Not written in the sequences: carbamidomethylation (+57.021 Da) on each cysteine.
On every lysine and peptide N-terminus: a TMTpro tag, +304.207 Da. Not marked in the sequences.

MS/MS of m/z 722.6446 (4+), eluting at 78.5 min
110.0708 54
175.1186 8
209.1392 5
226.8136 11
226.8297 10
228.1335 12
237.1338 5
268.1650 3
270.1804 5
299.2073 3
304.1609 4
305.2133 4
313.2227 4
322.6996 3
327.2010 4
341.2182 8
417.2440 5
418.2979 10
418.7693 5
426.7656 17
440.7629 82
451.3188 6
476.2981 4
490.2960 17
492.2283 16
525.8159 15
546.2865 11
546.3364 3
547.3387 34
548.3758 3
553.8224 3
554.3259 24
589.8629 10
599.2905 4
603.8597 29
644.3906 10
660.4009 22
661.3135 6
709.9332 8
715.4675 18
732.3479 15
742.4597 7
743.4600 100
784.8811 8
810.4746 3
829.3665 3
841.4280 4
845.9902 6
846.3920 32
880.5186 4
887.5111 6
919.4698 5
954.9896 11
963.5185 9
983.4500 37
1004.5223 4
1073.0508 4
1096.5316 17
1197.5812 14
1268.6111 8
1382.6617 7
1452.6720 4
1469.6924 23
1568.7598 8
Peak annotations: 110.0708 Imm-H, 175.1186 y1, 209.1392 internal VH-28, 228.1335 internal VAG, 237.1338 internal VH, 270.1804 internal GVL, 304.1609 y2, 305.2133 whole tag, 327.2010 internal VAGV, 341.2182 internal AGVL, 417.2440 y3, 418.2979 b1, 440.7629 b5(2+), 490.2960 b6(2+), 492.2283 y8(2+), 525.8159 b7(2+), 546.2865 y4, 547.3387 b2, 554.3259 b8(2+), 599.2905 y10(2+), 603.8597 b9(2+), 644.3906 b3, 660.4009 b10(2+), 661.3135 y5, 709.9332 b11(2+), 715.4675 a4, 732.3479 y6, 743.4600 b4, 784.8811 y14(2+), 810.4746 b13(2+), 829.3665 y7-17, 841.4280 y15(2+), 845.9902 b14(2+), 846.3920 y7, 880.5186 b5, 887.5111 b15-18(2+), 919.4698 y17(2+), 954.9896 y18(2+), 983.4500 y8, 1004.5223 y19(2+), 1073.0508 y20(2+), 1096.5316 y9, 1197.5812 y10, 1268.6111 y11, 1382.6617 y12, 1452.6720 y13-17, 1469.6924 y13, 1568.7598 y14
Peptide: LEPVHVAGVLVSNATLHNADEIER
Confidence: 99%
Mods: only the fixed ones
Monoisotopic mass: 2886.5524 Da
Cleavages seen: 23 of 23
Precursor neutral mass: 2886.549 Da
Stretches of unproven order: none

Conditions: Digest: trypsin. What were the spectra measured on? Orbitrap Fusion Lumos.